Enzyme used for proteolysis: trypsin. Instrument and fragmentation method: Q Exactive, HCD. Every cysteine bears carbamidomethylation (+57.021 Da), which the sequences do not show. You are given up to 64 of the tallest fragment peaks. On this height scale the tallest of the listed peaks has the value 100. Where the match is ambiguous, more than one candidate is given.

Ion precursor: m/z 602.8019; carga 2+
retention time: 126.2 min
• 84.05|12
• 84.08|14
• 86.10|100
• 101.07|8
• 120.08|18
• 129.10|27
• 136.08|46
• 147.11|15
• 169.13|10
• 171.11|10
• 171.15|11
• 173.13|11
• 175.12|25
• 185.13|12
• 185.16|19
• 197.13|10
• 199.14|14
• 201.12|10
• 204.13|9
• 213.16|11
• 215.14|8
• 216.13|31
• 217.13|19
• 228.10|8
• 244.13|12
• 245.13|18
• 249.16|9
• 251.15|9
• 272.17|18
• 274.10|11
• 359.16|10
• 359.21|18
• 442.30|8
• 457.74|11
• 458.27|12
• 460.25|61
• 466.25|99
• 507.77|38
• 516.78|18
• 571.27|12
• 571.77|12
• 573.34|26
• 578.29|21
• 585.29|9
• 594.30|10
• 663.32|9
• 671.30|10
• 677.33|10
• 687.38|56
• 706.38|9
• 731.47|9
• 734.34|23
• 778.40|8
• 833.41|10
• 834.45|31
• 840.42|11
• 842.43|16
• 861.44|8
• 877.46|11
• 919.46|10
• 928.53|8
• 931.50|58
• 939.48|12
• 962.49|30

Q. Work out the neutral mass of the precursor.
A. 1203.589 Da. Working: subtract the proton mass 1.00728 from the m/z, then multiply by 2.

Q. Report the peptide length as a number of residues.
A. Its length is 11 residues.

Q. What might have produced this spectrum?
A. GDTPFNITSPR, very high

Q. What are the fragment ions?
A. y1 (175.12), y2 (272.17), y4 (460.25), y5 (573.34), y6 (687.38), y7 (834.45), y8 (931.50), y8 2+ (466.25), y9 2+ (516.78), b3 (274.10), y8-NH3 2+ (457.74), y9-H2O 2+ (507.77), internal IT-H2O (197.13), internal IT (215.14), internal PF-CO (217.13), internal PF (245.13), immonium L/I (86.10), immonium F (120.08)